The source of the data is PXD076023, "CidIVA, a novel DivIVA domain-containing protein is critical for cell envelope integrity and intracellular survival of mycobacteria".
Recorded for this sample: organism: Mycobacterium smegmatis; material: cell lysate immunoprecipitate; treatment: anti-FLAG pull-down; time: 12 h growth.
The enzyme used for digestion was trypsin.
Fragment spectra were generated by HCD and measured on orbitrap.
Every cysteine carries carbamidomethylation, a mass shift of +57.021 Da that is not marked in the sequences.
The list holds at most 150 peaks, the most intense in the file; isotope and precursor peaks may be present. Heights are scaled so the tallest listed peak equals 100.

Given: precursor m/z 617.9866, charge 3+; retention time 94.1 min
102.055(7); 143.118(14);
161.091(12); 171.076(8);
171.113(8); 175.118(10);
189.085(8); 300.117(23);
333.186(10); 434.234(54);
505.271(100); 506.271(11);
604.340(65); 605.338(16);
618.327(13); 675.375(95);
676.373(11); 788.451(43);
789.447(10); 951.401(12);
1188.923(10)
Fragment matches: y5 (505.271), y7 (675.375), y6 (604.340), y4 (434.234), y8 (788.451), b3-H2O (300.117), y6 iso1 (605.338), internal LG-CO (143.118), a2 (161.091), b9 (951.401), y5 iso1 (506.271), y7 iso1 (676.373), y1 (175.118), y8 iso1 (789.447), y3 (333.186), b2-H2O (171.076), b2 (189.085), internal LG (171.113), Imm-E (102.055)
Ranking:
  TSELGNYDALLAVATTGR [0.99]
Modifications: none; Chemical formula: C79H130N22O29; Mass error: +0.3 ppm; Explained intensity: 96%; Backbone bonds with an ion: 9 of 17; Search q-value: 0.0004; Measured neutral mass: 1850.938 Da